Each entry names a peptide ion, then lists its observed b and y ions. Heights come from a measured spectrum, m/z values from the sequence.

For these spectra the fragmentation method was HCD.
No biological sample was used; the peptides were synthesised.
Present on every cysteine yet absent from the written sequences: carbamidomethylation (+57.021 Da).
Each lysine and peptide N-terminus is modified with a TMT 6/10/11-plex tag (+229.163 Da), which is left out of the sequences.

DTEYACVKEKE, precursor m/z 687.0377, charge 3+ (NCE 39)
(345.197 979) b1
(446.245 340) b2
(496.313 110) y4^2
(505.318 679) y2
(545.847 80) y5^2
(575.287 999) b3
(625.863 140) y6^2
(634.361 480) y3
(661.381 210) y7^2
(713.376 170) b8^2
(738.351 659) b4
(742.913 220) y8^2
(777.897 180) b9^2
(807.434 100) y9^2
(809.388 470) b5
(857.958 280) y10^2
(969.419 450) b6
(991.619 150) y4
(1068.487 200) b7
(1250.718 130) y6

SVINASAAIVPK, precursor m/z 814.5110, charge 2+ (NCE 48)
(317.202 999) b1
(376.276 250) y1
(416.271 659) b2
(473.328 539) y2
(529.355 270) b3
(572.397 40) y3
(643.398 250) b4
(714.435 130) b5
(801.467 150) b6
(872.504 100) b7
(943.541 70) b8

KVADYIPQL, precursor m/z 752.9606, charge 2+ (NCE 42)
(260.160 50) y2
(357.213 130) y3
(436.784 999) b4^2
(518.316 180) b5^2
(574.858 30) b6^2
(587.428 90) b1
(686.497 40) b2
(757.534 20) b3
(872.561 330) b4
(1035.624 90) b5
(1148.708 20) b6

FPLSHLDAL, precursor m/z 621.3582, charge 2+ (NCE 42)
(132.102 40) y1
(203.139 50) y2
(377.239 729) b1
(406.237 190) b5^2
(462.779 30) b6^2
(474.291 110) b2
(520.292 250) b7^2
(568.309 10) y5
(587.375 410) b3
(674.407 999) b4
(811.466 50) b5

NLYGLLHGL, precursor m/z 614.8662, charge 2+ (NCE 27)
(189.123 10) y2
(326.182 669) y3
(344.213 20) b1
(439.266 90) y4
(457.297 30) b2
(520.808 999) b7^2
(549.319 559) b8^2
(552.350 10) y5
(609.372 20) y6
(620.361 50) b3
(677.382 80) b4
(772.435 10) y7
(790.466 290) b5
(903.550 679) b6

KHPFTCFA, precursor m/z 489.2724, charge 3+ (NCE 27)
(237.123 340) y2
(294.218 20) b1^2
(362.747 549) b2^2
(397.154 50) y3
(411.274 20) b3^2
(484.808 420) b4^2
(498.202 20) y4
(535.332 470) b5^2
(587.428 20) b1
(615.347 999) b6^2
(688.881 160) b7^2
(724.487 20) b2
(742.323 20) y6